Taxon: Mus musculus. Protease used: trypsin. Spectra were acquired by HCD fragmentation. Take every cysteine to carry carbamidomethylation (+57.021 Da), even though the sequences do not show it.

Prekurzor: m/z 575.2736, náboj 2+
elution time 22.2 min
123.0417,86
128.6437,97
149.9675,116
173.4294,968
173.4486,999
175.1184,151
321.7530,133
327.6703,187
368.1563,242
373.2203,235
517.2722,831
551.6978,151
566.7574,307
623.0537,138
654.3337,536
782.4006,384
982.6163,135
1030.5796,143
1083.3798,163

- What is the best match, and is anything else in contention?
    (pyro)-QQQQHGSPTR	99%

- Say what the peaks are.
  y1 (175.1184), y3 (373.2203), y5 (517.2722), y6 (654.3337), y6²⁺ (327.6703), y7 (782.4006), b3 (368.1563), parent-NH3²⁺ (566.7574)

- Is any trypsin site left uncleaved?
  It has none.